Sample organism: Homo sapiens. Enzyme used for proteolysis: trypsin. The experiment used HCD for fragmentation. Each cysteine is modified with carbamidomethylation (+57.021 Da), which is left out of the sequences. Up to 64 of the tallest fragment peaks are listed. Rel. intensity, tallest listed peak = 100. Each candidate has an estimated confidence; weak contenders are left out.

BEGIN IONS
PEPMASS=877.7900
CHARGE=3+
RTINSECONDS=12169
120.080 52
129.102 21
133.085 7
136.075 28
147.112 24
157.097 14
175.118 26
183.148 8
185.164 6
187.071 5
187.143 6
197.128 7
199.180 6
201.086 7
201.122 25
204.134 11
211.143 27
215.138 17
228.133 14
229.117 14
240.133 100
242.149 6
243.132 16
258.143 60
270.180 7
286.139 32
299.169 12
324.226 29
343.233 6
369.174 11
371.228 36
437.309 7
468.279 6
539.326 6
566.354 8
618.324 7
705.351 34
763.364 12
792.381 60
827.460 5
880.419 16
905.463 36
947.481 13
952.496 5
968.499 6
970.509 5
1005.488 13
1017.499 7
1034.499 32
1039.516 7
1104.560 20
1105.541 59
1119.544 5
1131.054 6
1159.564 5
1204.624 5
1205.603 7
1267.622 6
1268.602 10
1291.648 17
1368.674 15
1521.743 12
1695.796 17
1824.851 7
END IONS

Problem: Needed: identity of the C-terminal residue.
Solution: That is arginine (R).

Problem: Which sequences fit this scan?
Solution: [Carbamyl]-TLLPLLLESSTESVAEISSNSLER
Match confidence: 0.99

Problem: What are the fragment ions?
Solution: 175.12: y1, 183.15: internal LP-CO, 201.09: internal AE, 201.12: internal IS, 211.14: internal LP, 215.14: internal LE-CO, 240.13: b2-H2O, 243.13: internal LE, 258.14: b2, 324.23: internal LLP, 343.23: a3, 371.23: b3, 437.31: internal LLPL, 468.28: b4, 566.35: internal PLLLE, 618.32: y5, 705.35: y6, 792.38: y7, 905.46: y8, 1017.50: y9-NH3, 1034.50: y9, 1105.54: y10, 1204.62: y11, 1291.65: y12, 1521.74: y14, 1695.80: y16, 1824.85: y17

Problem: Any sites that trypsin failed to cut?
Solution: Missed cleavages: none.

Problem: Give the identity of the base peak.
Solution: m/z 240.133 represents b2-H2O, namely the first 2 residues (TL), charge 1+ after loss of water.